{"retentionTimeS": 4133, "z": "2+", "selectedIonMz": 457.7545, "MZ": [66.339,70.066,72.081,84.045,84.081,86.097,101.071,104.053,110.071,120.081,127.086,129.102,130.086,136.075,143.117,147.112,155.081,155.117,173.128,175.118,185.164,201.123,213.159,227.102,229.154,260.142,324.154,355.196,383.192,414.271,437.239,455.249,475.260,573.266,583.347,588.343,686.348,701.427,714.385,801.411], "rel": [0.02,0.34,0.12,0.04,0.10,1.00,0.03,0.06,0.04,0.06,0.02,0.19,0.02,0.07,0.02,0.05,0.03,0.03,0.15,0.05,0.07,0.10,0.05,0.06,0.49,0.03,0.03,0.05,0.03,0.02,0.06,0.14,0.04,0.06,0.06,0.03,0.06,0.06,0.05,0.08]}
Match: LSMKPEPL 0.99
Modified residues: none | Chemical formula: C41H71N9O12S | Calculated mass: 913.4943 Da | Precursor error: +0.2 ppm | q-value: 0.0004 | Source protein: Microtubule-associated protein 1B (Map1b, P14873) | Location: 391-398 | Taxon: Mus musculus | Precursor neutral mass: 913.494 Da
Peak labels:
ion	m/z
imm P	70.066
imm E-H2O	84.045
imm K-NH3	84.081
imm L/I	86.097
imm M	104.053
a2	173.128
b2	201.123
PE internal	227.102
y2	229.154
MK internal	260.142
PEP internal	324.154
KPE internal	355.196
y4-H2O	437.239
y4	455.249
y5	583.347
b6	686.348
y6	714.385
y7	801.411

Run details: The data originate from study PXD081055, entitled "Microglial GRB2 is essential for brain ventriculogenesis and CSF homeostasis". The material is from Mus musculus. Conditions of this sample: material: whole brain; genotype: wild type (Grb2 fl/fl control). The protein sample was treated with trypsin for digestion. Instrument = Q Exactive Plus; fragmentation = HCD.